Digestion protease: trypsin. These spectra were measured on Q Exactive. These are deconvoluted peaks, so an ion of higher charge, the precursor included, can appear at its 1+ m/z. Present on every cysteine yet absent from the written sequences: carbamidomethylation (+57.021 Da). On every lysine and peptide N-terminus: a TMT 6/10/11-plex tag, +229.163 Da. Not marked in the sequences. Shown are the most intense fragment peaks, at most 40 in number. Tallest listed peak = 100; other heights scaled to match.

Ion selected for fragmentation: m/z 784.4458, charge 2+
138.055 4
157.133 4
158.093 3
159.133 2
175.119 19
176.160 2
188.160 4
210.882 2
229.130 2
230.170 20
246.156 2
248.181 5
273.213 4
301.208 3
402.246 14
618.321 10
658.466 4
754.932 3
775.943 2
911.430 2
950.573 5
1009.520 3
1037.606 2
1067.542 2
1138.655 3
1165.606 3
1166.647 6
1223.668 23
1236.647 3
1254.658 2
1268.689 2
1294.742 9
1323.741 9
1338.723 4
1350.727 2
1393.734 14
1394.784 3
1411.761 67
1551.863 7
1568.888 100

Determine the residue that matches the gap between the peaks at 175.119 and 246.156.
The gap amounts to 71.037; the matching residue is alanine (A) at residue mass 71.037.

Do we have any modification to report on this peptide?
Negative.

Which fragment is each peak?
175.12	y1
246.16	y2
402.25	y4
618.32	y6
301.21	b1
658.47	b2
950.57	b4
1037.61	b5
1166.65	b6
1223.67	b7
158.09	y1-NH3
229.13	y2-NH3
273.21	a1
1138.66	a6
230.17	tag ion

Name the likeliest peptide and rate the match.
{"AKYESEGVAR": "very strong, 99%"}

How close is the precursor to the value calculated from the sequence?
A theoretical m/z of 784.4459 puts the error at -0.1 ppm.

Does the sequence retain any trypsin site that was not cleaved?
1 found, after K2.

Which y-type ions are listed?
y1, y2, y4 and y6.

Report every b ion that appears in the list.
b1, b2, b4, b5, b6 and b7.